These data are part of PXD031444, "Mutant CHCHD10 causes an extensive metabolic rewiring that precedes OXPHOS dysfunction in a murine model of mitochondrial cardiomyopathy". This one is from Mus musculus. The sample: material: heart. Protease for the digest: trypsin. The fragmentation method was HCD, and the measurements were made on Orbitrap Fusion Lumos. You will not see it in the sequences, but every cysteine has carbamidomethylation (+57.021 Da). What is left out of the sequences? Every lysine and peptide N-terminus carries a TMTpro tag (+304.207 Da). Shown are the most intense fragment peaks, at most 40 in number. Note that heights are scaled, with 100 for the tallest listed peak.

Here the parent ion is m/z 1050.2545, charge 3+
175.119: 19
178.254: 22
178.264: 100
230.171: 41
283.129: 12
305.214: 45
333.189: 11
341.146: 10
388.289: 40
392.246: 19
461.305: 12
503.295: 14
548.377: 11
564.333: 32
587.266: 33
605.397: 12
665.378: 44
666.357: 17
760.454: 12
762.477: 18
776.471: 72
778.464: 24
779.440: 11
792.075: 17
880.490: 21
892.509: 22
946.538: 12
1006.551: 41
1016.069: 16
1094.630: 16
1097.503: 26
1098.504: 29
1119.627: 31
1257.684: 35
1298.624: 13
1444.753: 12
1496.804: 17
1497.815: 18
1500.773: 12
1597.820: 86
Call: STATINNIKPGADYTITLYAVTGR (99%)
Modifications: only the fixed ones
Elemental formula: C128[13C]14H232N32[15N]4O43
Precursor error: -0.3 ppm
Explained intensity: 57%
Bond coverage: 17 of 23
Protein's organism: Mus musculus
Observed mass: 3147.742 Da
Residues whose order the peaks leave open: T2-A3, G11-D13, T15-I16, A20-V21, T22-G23
Annotation: 175.119 y1, 305.214 cleaved tag, 333.189 y3, 341.146 PGAD internal, 392.246 b1, 503.295 y5, 564.333 b3, 665.378 b4, 666.357 y6, 760.454 b5-H2O, 776.471 b9++, 778.464 b5, 779.440 y7, 880.490 y8, 892.509 b6, 946.538 b13++, 1006.551 b7, 1094.630 y10, 1119.627 b8, 1257.684 y11, 1500.773 y14, 1597.820 y15